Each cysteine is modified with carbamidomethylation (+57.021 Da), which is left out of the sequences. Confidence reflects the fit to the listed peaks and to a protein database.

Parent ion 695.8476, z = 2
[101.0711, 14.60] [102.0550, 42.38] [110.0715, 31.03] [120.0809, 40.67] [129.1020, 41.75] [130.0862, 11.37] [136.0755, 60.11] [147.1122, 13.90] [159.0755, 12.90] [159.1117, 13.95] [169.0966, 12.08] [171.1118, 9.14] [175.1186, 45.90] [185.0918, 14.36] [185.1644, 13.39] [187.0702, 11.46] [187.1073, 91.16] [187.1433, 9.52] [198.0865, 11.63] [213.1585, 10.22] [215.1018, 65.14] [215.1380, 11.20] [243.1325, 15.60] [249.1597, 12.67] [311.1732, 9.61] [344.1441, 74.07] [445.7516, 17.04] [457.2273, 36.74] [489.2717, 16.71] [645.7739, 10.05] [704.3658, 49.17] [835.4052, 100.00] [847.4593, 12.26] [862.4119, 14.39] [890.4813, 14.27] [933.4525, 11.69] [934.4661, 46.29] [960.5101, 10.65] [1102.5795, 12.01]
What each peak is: {"immonium Q": 101.0711, "immonium E": 102.0550, "y_1": 175.1186, "int. LV-CO": 185.1644, "a_2": 187.1073, "int. LV": 213.1585, "b_2": 215.1018, "int. EL-CO": 215.1380, "int. EL": 243.1325, "b_3": 344.1441, "b_4": 457.2273, "y_5": 489.2717, "y_7": 704.3658, "y_8": 835.4052, "y_9": 934.4661}
Suggested sequence: DVELVMSQAGVSR (very likely, 90%)
Modified residues: none
Chemical formula: C57H99N17O21S
Theoretical neutral mass: 1389.6922 Da
Intensity explained: 60%
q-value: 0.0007
From protein: NAC-A/B domain-containing protein (PANT1444_LOCUS22103, A0A7S0I6J4)
Location: 155-167

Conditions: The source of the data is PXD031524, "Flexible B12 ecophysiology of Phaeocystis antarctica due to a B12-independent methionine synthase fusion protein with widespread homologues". The material is from Phaeocystis antarctica. The protease used was trypsin. The peptides were measured on Q Exactive.